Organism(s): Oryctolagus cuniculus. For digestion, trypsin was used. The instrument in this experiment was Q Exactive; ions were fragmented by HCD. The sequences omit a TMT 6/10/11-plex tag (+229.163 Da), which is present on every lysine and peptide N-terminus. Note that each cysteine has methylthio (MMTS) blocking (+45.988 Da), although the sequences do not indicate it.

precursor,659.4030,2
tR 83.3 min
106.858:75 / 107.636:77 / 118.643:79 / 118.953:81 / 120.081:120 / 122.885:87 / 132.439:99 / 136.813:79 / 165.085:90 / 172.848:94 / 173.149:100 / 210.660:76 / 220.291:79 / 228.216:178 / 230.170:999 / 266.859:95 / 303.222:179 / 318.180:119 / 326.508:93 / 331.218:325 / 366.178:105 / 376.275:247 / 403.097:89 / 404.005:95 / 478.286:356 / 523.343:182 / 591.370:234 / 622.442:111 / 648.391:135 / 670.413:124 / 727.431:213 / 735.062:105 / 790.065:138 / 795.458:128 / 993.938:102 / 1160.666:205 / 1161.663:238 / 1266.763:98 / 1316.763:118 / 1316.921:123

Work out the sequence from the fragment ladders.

The precursor ion at m/z 659.4030 carries charge 2+, so its neutral mass is 1316.791 Da.

y ions read from the C-terminal end; the starting point is water plus a proton (19.018):
y1 376.275: +357.257 = K(+229.16)
y2 523.343: +147.068 = F
y3 670.413: +147.070 = F
y4 727.431: +57.018 = G
Last y ion to MH+: 590.37 = a gap, not read here

Series: b; read from: N-terminus; start: a proton (1.007):
b1 331.218: +330.211 = T with the terminal +229.16
b2 478.286: +147.068 = F
b3 591.370: +113.084 = L/I
b4 648.391: +57.021 = G
b5 795.458: +147.067 = F
MH+ - H2O - last b ion: 504.33 = possibly F + K(+229.16)

The peptide in the match is TFLGFFK, at 1316.790 Da by calculation. Caveat: nothing in these steps tells L from I.

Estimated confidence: high, 99%
Assigned peaks: 376.275: y1 | 523.343: y2 | 670.413: y3 | 727.431: y4 | 331.218: b1 | 478.286: b2 | 591.370: b3 | 648.391: b4 | 795.458: b5 | 303.222: a1 | 318.180: int. FLG | 120.081: immonium F | 230.170: intact tag